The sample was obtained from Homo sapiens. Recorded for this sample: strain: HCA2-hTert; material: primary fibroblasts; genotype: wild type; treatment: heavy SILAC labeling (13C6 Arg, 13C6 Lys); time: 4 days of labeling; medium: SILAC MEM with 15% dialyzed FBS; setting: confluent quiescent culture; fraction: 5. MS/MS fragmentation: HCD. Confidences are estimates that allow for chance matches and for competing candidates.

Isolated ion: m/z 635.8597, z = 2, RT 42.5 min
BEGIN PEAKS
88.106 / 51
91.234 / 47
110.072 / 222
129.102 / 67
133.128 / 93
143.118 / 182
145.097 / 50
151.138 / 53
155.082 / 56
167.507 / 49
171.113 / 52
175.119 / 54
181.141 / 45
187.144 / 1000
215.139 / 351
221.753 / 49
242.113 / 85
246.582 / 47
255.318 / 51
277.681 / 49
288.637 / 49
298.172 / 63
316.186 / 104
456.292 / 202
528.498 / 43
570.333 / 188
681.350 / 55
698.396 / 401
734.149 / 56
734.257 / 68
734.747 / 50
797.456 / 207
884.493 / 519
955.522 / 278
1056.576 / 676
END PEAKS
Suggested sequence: TITASVQNPALR - confident
Elemental formula: C54H95N17O18
Monoisotopic mass: 1269.7041 Da
Share of listed intensity explained: 72%
Bond coverage: 8 of 11
From protein: Stalled ribosome sensor GCN1 (GCN1, Q92616)
Protein's organism: Homo sapiens
Neutral mass: 1269.705 Da
Residues whose order the peaks leave open: T1-I2, P9-L11
Matched peaks:
BEGIN PEAKS
88.106 / 51 (unknown)
91.234 / 47 (unknown)
110.072 / 222 (unknown)
129.102 / 67 (unknown)
133.128 / 93 (unknown)
143.118 / 182 (unknown)
145.097 / 50 (unknown)
151.138 / 53 (unknown)
155.082 / 56 (unknown)
167.507 / 49 (unknown)
171.113 / 52 (unknown)
175.119 / 54 (y1)
181.141 / 45 (unknown)
187.144 / 1000 (a2)
215.139 / 351 (b2)
221.753 / 49 (unknown)
242.113 / 85 (unknown)
246.582 / 47 (unknown)
255.318 / 51 (unknown)
277.681 / 49 (unknown)
288.637 / 49 (unknown)
298.172 / 63 (b3-H2O)
316.186 / 104 (b3)
456.292 / 202 (y4)
528.498 / 43 (unknown)
570.333 / 188 (y5)
681.350 / 55 (unknown)
698.396 / 401 (y6)
734.149 / 56 (unknown)
734.257 / 68 (unknown)
734.747 / 50 (unknown)
797.456 / 207 (y7)
884.493 / 519 (y8)
955.522 / 278 (y9)
1056.576 / 676 (y10)
END PEAKS